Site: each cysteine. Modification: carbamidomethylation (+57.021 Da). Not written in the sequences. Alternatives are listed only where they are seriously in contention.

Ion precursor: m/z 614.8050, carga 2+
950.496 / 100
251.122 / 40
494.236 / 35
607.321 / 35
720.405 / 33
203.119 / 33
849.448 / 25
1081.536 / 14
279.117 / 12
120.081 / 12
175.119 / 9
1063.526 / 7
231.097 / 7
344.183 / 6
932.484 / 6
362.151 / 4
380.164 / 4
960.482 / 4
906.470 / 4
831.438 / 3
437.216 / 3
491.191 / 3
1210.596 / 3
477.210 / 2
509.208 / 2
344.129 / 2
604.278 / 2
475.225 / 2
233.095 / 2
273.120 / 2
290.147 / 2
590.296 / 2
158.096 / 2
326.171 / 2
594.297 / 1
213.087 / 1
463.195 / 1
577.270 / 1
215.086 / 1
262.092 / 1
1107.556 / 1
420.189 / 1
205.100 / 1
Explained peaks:
m/z 175.119: y1
m/z 290.147: y2
m/z 437.216: y3
m/z 494.236: y4
m/z 607.321: y5
m/z 720.405: y6
m/z 849.448: y7
m/z 950.496: y8
m/z 1081.536: y9
m/z 279.117: b2
m/z 380.164: b3
m/z 509.208: b4
m/z 273.120: y2-NH3
m/z 420.189: y3-NH3
m/z 477.210: y4-NH3
m/z 590.296: y5-NH3
m/z 831.438: y7-H2O
m/z 932.484: y8-H2O
m/z 1063.526: y9-H2O
m/z 362.151: b3-H2O
m/z 604.278: b5-H2O
m/z 251.122: a2
m/z 205.100: int MT-CO
m/z 213.087: int TE-H2O
m/z 215.086: int MT-H2O
m/z 231.097: int TE
m/z 233.095: int MT
m/z 326.171: int TEL-H2O
m/z 344.183: int TEL
m/z 475.225: int MTEL
m/z 120.081: immonium F
Top candidate: FMTELLGFDR (almost certain, 99%)
Mods: none
Error: -0.3 ppm
Explained intensity: 87%
Bonds covered: 9 of 9
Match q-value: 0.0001
Precursor neutral mass: 1227.595 Da

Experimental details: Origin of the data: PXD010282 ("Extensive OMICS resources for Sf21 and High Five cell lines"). Organisms in this study: Spodoptera frugiperda and Trichoplusia ni. Recorded for this sample: strain: High Five; material: cells; extract: tryptic peptides, high pH reversed-phase prefractionated; method: MaxQuant Andromeda peak list, HCD FTMS. Digestion enzyme: trypsin. The peak lists were processed by MaxQuant, which moves fragments of known charge to their 1+ m/z.